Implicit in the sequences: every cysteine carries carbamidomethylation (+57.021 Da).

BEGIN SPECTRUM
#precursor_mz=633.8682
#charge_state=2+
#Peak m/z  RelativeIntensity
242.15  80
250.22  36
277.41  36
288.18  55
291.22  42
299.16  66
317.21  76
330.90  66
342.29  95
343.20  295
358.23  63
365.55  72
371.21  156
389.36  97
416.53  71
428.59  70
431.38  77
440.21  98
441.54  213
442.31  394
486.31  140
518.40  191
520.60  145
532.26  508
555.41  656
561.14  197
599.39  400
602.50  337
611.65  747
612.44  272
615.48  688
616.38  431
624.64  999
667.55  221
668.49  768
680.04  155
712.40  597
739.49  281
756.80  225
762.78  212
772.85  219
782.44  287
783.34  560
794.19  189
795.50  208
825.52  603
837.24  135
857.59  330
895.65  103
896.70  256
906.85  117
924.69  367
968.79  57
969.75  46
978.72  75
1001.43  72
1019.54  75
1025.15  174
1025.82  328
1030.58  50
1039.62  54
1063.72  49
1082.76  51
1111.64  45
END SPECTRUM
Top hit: AGIEDIIIVTGR[Label:13C(6)15N(4)] 0.99
PTMs: a heavy SILAC label on R12; Monoisotopic mass: 1265.7219 Da; Cleavages seen: 7 of 11; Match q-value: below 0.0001; Species: Staphylococcus aureus; Stretches of unproven order: A1-E4, T10-G11
Assignments: 343.20 [y3 +TGR[Label:13C(6)15N(4)]], 442.31 [y4 +V], 555.41 [y5 +I], 668.49 [y6 +I], 896.70 [y8 +DI], 371.21 [b4], 486.31 [b5 +D], 599.39 [b6 +I], 712.40 [b7 +I], 825.52 [b8 +I], 924.69 [b9 +V], 1082.76 [b11 +TG], 242.15 [y2 or b3], 1025.82 [y9 or b10], 624.64 [prec-18(2+)]

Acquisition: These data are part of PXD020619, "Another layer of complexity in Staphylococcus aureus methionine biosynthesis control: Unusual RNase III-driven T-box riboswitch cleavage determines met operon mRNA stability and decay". Species: Staphylococcus aureus subsp. aureus str. Newman. Sample conditions: strain: Newman; material: cells; medium: chemically defined medium without methionine; treatment: methionine addition after methionine deprivation; dose: 10 mM methionine. Proteolysis: trypsin. MS2 resolution: low (0.5 m/z tolerance).